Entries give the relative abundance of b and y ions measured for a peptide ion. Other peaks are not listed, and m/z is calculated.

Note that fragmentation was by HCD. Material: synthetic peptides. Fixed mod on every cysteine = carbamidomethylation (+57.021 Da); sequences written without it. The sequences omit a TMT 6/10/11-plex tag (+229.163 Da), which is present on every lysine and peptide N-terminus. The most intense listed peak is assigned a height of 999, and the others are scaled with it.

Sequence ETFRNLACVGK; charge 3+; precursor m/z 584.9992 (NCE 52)
359.213 [779] = b1; 376.276 [310] = y1; 382.220 [220] = y5++; 433.297 [999] = y2; 439.240 [190] = b5++;
460.260 [999] = b2; 531.301 [40] = b7++; 532.366 [400] = y3; 607.329 [460] = b3; 692.396 [190] = y4;
763.433 [210] = y5; 990.557 [40] = b6

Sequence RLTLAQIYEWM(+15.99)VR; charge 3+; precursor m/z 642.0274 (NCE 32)
175.119 [170] = y1; 193.639 [20] = b1++; 274.187 [50] = y2; 300.705 [40] = b3++; 357.247 [40] = b4++;
392.766 [160] = b5++; 421.223 [50] = y3; 450.208 [30] = y6++; 456.795 [999] = b6++; 506.750 [10] = y7++;
513.337 [519] = b7++; 594.869 [260] = b8++; 600.403 [10] = b3; 607.302 [250] = y4; 659.390 [559] = b9++;
713.487 [40] = b4; 736.345 [210] = y5; 752.430 [120] = b10++; 784.524 [120] = b5; 825.947 [120] = b11++;
875.482 [40] = b12++; 899.408 [410] = y6; 912.583 [260] = b6; 1012.492 [120] = y7; 1025.667 [90] = b7;
1140.551 [30] = y8; 1188.730 [20] = b8; 1211.588 [20] = y9; 1317.773 [40] = b9

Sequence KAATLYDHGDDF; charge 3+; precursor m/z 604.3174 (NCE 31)
166.086 [50] = y1; 281.113 [80] = y2; 294.218 [40] = b1++; 329.736 [30] = b2++; 365.255 [50] = b3++;
415.779 [70] = b4++; 453.162 [20] = y4; 472.321 [120] = b5++; 553.852 [100] = b6++; 590.221 [90] = y5;
611.366 [999] = b7++; 679.895 [90] = b8++; 705.247 [30] = y6; 708.406 [10] = b9++; 765.919 [20] = b10++;
823.433 [20] = b11++; 1221.724 [30] = b7

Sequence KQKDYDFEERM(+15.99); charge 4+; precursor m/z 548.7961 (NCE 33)
166.053 [70] = y1; 294.218 [60] = b1++; 322.154 [40] = y2; 358.247 [70] = b2++; 396.595 [999] = b4+++;
450.950 [40] = b5+++; 451.197 [90] = y3; 489.292 [649] = b6+++; 538.315 [140] = b7+++; 581.329 [500] = b8+++;
594.389 [30] = b4++; 624.343 [280] = b9+++; 676.377 [20] = b10+++; 727.308 [100] = y5; 733.435 [20] = b6++;
739.345 [20] = y9++; 871.490 [10] = b8++; 1005.398 [70] = y7

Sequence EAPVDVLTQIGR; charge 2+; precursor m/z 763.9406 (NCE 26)
175.119 [110] = y1; 232.140 [50] = y2; 345.224 [40] = y3; 359.213 [470] = b1; 430.250 [689] = b2;
527.303 [40] = b3; 549.319 [20] = y10++; 574.331 [50] = y5; 584.838 [30] = y11++; 626.371 [50] = b4;
687.415 [40] = y6; 741.398 [999] = b5; 786.483 [989] = y7; 840.466 [100] = b6; 901.510 [90] = y8;
953.551 [100] = b7; 1000.579 [30] = y9; 1054.598 [70] = b8; 1097.631 [619] = y10; 1168.668 [330] = y11;
1182.657 [60] = b9; 1295.741 [50] = b10; 1352.762 [80] = b11

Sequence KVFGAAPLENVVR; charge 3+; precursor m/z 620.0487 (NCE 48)
175.119 [859] = y1; 274.187 [130] = y2; 294.218 [460] = b1++; 343.752 [280] = b2++; 373.256 [100] = y3;
417.286 [310] = b3++; 445.797 [679] = b4++; 481.315 [789] = b5++; 487.299 [360] = y4; 516.834 [999] = b6++;
565.360 [80] = b7++; 587.428 [250] = b1; 616.341 [170] = y5; 621.902 [100] = b8++; 686.497 [50] = b2;
729.425 [140] = y6; 826.478 [190] = y7; 833.565 [60] = b3; 890.586 [120] = b4; 897.515 [60] = y8;
961.624 [110] = b5; 968.552 [50] = y9; 1025.574 [100] = y10; 1032.661 [110] = b6; 1172.642 [70] = y11;
1271.711 [60] = y12

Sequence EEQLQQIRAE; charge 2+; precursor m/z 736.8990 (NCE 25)
148.060 [20] = y1; 219.098 [60] = y2; 359.213 [380] = b1; 375.199 [250] = y3; 488.255 [420] = b2;
616.314 [240] = b3; 627.854 [999] = b8++; 663.372 [769] = b9++; 729.398 [310] = b4; 744.400 [110] = y6;
857.457 [160] = b5; 985.515 [210] = b6; 1098.599 [100] = b7; 1114.585 [120] = y9

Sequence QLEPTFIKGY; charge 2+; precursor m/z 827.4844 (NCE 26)
358.229 [340] = b1; 471.313 [250] = b2; 596.361 [190] = y3; 600.355 [999] = b3; 697.408 [30] = b4;
708.437 [599] = b8++; 709.445 [90] = y4; 736.948 [240] = b9++; 798.456 [60] = b5; 945.524 [110] = b6;
957.561 [30] = y6; 1054.613 [979] = y7; 1058.608 [160] = b7; 1183.656 [280] = y8; 1296.740 [290] = y9

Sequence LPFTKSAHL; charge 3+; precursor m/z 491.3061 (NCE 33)
132.102 [10] = y1; 269.161 [220] = y2; 340.198 [20] = y3; 343.254 [170] = b1; 427.230 [20] = y4;
443.271 [10] = y6++; 523.344 [130] = b5++; 565.332 [90] = y8++; 566.860 [250] = b6++; 587.375 [50] = b3;
602.379 [999] = b7++; 670.908 [50] = b8++